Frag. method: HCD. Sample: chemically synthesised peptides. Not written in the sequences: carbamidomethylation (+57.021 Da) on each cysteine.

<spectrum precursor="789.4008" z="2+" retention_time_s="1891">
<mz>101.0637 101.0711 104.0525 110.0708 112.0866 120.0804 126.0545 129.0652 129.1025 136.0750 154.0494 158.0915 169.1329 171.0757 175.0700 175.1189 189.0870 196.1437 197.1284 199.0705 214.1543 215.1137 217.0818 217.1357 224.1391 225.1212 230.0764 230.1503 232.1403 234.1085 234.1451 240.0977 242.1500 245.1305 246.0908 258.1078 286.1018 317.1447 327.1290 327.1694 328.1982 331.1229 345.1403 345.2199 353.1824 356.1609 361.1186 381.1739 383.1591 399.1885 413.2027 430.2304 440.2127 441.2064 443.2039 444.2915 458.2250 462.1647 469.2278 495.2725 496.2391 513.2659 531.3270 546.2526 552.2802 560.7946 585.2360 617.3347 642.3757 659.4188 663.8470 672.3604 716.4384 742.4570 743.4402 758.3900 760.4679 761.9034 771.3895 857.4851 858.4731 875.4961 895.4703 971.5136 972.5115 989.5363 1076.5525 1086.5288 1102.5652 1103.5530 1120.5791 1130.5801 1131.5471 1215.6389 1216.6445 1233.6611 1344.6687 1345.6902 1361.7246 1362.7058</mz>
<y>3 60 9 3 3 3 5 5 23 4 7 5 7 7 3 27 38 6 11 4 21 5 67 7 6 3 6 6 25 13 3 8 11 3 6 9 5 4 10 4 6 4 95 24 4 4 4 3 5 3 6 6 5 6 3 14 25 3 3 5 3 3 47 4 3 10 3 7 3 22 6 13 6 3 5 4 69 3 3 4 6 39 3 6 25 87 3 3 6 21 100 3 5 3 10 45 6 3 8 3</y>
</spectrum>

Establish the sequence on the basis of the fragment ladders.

In neutral form, the 2+ precursor at m/z 789.4008 has a mass of 1576.787 Da.

y-ion ladder, read starting at the C-terminus, from H2O plus a proton (19.018):
y1 175.1189: +156.1011 = R
y2 232.1403: +57.0214 = G
y4 444.2915: +212.1512 = a gap, perhaps L/I + V
y5 531.3270: +87.0355 = S
y6 659.4188: +128.0918 = K
y7 760.4679: +101.0491 = T
y8 875.4961: +115.0282 = D
y9 989.5363: +114.0402 = N
y10 1120.5791: +131.0428 = M
y11 1233.6611: +113.0820 = L/I
y12 1361.7246: +128.0635 = Q
Last y ion to whole peptide (MH+): 216.07 = a gap, perhaps D + T, or E + S

With a proton (1.007) as the starting point, the b ladder from the N-terminus reads:
b2 217.0818: +216.0745 = a gap, perhaps D + T, or E + S
b3 345.1403: +128.0585 = Q
b4 458.2250: +113.0847 = L/I

That gives [gap 216.0745]QLMNDTKS[gap 212.1512]GR; these steps do not settle the rest. Read L as L or I.

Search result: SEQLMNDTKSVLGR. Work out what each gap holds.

216.0745 = SE (calculated 216.075)
212.1512 = VL (calculated 212.152)
Calculated mass 1576.788 Da; observed 1576.787 Da.

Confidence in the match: 99%
Labelled peaks: 1120.58 is y10, 345.14 is b3, 989.54 is y9, 760.47 is y7, 217.08 is b2, 101.07 is imm. Q, 531.33 is y5, 1233.66 is y11, 875.50 is y8, 189.09 is a2, 175.12 is y1, 232.14 is y2, 972.51 is y9-NH3, 458.23 is b4, 659.42 is y6, 1103.55 is y10-NH3, 214.15 is internal QL-CO, 444.29 is y4, 672.36 is y12-H2O++, 242.15 is internal QL, 327.13 is b3-H2O, 560.79 is y10++, 1216.64 is y11-NH3, 258.11 is internal EQ, 104.05 is imm. M, 240.10 is internal EQ-H2O, 1361.72 is y12, 217.14 is internal LM-CO, 617.33 is y11++, 430.23 is a4, 230.08 is internal ND, 246.09 is internal MN, 858.47 is y8-NH3, 1102.57 is y10-H2O, 328.20 is y3-NH3, 230.15 is internal TK, 495.27 is y9++, 158.09 is y1-NH3, 440.21 is b4-H2O, 215.11 is y2-NH3, 743.44 is y7-NH3, 331.12 is internal NDT, 857.49 is y8-H2O, 317.14 is a3, 361.12 is internal MND, 199.07 is b2-H2O, 742.46 is y7-H2O, 245.13 is internal LM, 462.16 is internal MNDT, 112.09 is imm. R-NH3, 552.28 is y10-NH3++